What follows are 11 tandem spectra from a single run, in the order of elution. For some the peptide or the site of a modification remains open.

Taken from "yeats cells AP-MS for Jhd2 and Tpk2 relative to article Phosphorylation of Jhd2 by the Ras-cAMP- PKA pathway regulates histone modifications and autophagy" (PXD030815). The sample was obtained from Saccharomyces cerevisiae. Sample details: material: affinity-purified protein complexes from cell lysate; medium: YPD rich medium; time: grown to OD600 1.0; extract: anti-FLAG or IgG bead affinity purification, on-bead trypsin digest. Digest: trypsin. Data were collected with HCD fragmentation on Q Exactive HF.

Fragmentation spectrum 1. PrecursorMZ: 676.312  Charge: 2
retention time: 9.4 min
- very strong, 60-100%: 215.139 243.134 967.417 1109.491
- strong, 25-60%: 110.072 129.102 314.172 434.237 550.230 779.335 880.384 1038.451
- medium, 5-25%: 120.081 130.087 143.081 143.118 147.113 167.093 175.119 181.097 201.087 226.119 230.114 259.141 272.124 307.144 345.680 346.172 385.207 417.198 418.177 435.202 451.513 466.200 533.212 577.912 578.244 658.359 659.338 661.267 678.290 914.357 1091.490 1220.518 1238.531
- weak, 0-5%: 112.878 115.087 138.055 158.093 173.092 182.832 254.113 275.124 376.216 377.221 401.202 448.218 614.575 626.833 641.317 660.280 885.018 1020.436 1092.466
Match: IEAASTTQDQC(cam)K, 0.99
Fragment ions: 115.087 (internal-AA-CO), 129.102 (y1-H2O), 130.087 (y1-NH3), 143.081 (internal-AA), 147.113 (y1), 173.092 (internal-EA-CO), 201.087 (internal-EA), 215.139 (a2), 230.114 (internal-TQ), 243.134 (b2), 254.113 (internal-EAA-H2O), 272.124 (internal-EAA), 307.144 (y2), 314.172 (b3), 385.207 (b4), 418.177 (y3-NH3), 435.202 (y3), 550.230 (y4), 660.280 (y5-H2O), 661.267 (y5-NH3), 678.290 (y5), 779.335 (y6), 880.384 (y7), 967.417 (y8), 1020.436 (y9-H2O), 1038.451 (y9), 1092.466 (y10-NH3), 1109.491 (y10), 1220.518 (y11-H2O), 1238.531 (y11)

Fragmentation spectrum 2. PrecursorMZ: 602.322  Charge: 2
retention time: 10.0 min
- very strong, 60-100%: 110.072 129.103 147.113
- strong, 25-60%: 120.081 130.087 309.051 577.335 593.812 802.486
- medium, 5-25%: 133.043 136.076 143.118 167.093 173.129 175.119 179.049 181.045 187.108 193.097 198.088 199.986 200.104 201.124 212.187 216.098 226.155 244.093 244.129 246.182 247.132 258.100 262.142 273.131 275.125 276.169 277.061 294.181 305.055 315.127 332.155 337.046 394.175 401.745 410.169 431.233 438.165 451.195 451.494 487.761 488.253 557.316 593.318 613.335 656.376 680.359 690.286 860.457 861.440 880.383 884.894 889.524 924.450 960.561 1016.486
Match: QDASPKPYAVK, 0.99
Fragment ions: 129.103 (y1-H2O), 130.087 (y1-NH3), 136.076 (imm Y), 147.113 (y1), 216.098 (a2), 244.093 (b2), 246.182 (y2), 315.127 (b3), 401.745 (y7^2), 431.233 (internal-PYAV), 577.335 (y5), 593.318 (p-H2O^2), 593.812 (p-NH3^2), 656.376 (internal-PKPYAV), 802.486 (y7), 889.524 (y8), 960.561 (y9)

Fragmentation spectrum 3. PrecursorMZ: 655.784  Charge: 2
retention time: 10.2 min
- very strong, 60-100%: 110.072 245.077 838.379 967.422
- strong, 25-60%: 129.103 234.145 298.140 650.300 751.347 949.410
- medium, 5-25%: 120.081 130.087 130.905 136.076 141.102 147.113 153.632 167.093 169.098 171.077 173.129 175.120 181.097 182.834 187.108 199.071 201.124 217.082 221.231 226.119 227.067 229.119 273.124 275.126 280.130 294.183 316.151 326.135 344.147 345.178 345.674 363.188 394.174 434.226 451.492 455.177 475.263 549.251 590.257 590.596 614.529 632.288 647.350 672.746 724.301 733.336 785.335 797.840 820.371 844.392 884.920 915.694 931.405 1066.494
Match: EDVESTTDAESK, 0.99
Fragment ions: 129.103 (y1-H2O), 130.087 (y1-NH3), 147.113 (y1), 201.124 (internal-VE-CO), 217.082 (a2), 227.067 (b2-H2O), 229.119 (internal-VE), 234.145 (y2), 245.077 (b2), 316.151 (a3), 326.135 (b3-H2O), 344.147 (b3), 345.178 (y3-H2O), 363.188 (y3), 434.226 (y4), 455.177 (b4-H2O), 549.251 (y5), 632.288 (y6-H2O), 650.300 (y6), 733.336 (y7-H2O), 751.347 (y7), 820.371 (y8-H2O), 838.379 (y8), 949.410 (y9-H2O), 967.422 (y9), 1066.494 (y10)

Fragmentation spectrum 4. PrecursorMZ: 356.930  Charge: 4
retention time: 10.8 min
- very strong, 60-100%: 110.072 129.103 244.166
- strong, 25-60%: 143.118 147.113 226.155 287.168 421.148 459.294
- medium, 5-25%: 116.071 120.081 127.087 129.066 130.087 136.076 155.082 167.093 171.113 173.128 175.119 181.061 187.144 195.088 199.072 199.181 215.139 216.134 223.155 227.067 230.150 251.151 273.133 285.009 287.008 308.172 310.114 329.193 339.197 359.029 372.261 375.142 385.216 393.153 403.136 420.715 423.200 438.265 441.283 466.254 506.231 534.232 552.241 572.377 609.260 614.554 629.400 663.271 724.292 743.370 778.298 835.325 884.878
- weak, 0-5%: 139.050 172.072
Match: EDGHLEDGLSKPK, 0.99
Fragment ions: 110.072 (imm H), 129.103 (y1-H2O), 130.087 (y1-NH3), 147.113 (y1), 226.155 (y2-H2O), 227.067 (b2-H2O), 230.150 (y4^2), 244.166 (y2), 308.172 (internal-GHL), 310.114 (internal-DGH), 372.261 (y3), 421.148 (b4-H2O), 423.200 (internal-DGHL), 441.283 (y4-H2O), 459.294 (y4), 534.232 (b5-H2O), 552.241 (b5), 572.377 (y5), 629.400 (y6), 663.271 (b6-H2O), 778.298 (b7-H2O), 835.325 (b8-H2O)

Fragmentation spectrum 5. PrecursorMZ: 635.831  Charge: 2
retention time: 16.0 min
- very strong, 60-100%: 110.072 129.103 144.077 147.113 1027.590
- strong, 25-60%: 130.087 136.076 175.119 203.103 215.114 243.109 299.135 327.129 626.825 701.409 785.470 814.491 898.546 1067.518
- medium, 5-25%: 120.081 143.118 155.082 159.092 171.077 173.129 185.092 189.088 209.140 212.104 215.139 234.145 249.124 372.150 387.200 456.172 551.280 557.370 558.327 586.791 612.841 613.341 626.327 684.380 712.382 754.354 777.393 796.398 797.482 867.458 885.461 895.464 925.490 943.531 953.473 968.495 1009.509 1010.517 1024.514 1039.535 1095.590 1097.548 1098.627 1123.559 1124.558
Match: EFYHHPLLSK, 0.90
Fragment ions: 110.072 (imm H), 120.081 (imm F), 129.103 (y1-H2O), 130.087 (y1-NH3), 136.076 (imm Y), 147.113 (y1), 234.145 (y2), 249.124 (a2), 557.370 (y5), 626.825 (p-H2O^2), 1124.558 (b9)

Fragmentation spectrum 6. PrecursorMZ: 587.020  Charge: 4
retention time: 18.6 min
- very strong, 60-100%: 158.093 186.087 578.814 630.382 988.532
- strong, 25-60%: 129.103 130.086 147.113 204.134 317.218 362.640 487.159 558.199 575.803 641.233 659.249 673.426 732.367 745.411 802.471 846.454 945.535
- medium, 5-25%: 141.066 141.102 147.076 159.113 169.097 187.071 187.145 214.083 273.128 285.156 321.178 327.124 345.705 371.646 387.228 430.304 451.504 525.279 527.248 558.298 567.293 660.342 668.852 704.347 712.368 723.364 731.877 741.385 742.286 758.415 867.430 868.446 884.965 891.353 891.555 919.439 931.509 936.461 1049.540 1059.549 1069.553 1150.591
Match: unknown

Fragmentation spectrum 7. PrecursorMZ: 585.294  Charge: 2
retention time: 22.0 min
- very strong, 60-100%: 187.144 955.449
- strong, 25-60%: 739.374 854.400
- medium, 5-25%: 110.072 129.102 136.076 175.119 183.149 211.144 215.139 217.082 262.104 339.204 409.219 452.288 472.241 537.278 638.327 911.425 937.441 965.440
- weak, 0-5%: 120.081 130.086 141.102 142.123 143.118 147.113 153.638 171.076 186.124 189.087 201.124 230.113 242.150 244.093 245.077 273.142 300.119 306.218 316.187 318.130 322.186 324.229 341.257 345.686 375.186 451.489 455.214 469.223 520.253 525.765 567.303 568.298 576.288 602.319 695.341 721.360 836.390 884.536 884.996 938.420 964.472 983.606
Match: TLTDTTQSFR, 0.99
Fragment ions: 120.081 (imm F), 175.119 (y1), 187.144 (a2), 189.087 (internal-TD-CO), 215.139 (b2), 217.082 (internal-TD), 230.113 (internal-TQ), 300.119 (internal-TDT-H2O), 316.187 (b3), 318.130 (internal-TDT), 322.186 (y2), 409.219 (y3), 469.223 (y8-H2O^2), 520.253 (y4-NH3), 525.765 (y9-H2O^2), 537.278 (y4), 576.288 (p-H2O^2), 638.327 (y5), 721.360 (y6-H2O), 739.374 (y6), 836.390 (y7-H2O), 854.400 (y7), 937.441 (y8-H2O), 938.420 (y8-NH3), 955.449 (y8)

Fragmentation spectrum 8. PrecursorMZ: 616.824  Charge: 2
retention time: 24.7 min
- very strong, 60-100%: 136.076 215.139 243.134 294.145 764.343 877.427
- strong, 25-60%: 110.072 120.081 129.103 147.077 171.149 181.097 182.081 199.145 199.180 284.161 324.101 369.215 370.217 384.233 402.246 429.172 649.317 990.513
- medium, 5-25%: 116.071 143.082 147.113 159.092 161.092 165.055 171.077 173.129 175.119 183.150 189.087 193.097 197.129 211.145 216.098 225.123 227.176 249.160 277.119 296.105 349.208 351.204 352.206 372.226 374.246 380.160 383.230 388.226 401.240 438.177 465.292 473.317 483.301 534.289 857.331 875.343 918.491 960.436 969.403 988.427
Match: ELIIDDANTTK, 0.99
Fragment ions: 129.103 (y1-H2O), 147.113 (y1), 215.139 (a2), 225.123 (b2-H2O), 243.134 (b2), 349.208 (y3), 534.289 (y5), 649.317 (y6), 764.343 (y7), 877.427 (y8), 990.513 (y9)

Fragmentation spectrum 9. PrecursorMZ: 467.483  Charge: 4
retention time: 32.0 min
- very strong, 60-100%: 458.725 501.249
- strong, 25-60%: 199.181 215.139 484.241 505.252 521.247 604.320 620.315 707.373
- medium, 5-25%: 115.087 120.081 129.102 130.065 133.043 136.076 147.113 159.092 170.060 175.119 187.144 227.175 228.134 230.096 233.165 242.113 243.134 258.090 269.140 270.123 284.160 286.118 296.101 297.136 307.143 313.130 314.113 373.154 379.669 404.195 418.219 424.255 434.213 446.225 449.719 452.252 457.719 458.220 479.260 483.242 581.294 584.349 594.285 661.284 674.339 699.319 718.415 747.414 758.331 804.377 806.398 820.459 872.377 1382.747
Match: LEPSGPISTINPC(cam)PPC(cam)K, 0.99
Fragment ions: 129.102 (y1-H2O), 133.043 (imm C(cam)), 147.113 (y1), 215.139 (a2), 242.113 (internal-PSG), 243.134 (b2), 307.143 (y2), 379.669 (y6^2), 404.195 (y3), 452.252 (internal-PSGPI), 483.242 (y4-H2O), 484.241 (b5), 501.249 (y4), 581.294 (b6), 661.284 (y5), 758.331 (y6), 804.377 (y15-NH3^2), 872.377 (y7)

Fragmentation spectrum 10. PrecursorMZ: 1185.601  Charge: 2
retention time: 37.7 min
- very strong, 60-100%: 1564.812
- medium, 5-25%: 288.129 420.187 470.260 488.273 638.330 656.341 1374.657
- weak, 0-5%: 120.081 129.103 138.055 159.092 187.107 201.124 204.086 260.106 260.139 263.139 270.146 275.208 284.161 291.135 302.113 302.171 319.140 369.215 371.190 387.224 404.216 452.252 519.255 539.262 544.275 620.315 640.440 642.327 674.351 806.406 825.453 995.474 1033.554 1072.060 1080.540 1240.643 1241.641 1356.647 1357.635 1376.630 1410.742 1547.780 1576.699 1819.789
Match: none found

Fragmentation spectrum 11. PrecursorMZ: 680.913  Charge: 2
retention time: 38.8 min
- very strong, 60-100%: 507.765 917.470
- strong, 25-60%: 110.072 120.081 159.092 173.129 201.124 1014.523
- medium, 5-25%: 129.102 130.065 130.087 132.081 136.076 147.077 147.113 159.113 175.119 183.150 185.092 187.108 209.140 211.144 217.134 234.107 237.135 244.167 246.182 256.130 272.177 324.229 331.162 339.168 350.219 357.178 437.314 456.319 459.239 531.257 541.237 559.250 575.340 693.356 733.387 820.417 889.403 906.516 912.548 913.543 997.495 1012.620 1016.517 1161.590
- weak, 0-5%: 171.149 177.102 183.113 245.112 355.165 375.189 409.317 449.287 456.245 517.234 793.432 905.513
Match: LVHVIDDIPLVK, 0.90
Fragment ions: 110.072 (imm H), 129.102 (y1-H2O), 130.087 (y1-NH3), 147.113 (y1), 246.182 (y2), 350.219 (b3), 449.287 (b4), 456.319 (y4), 905.513 (b8), 912.548 (y8)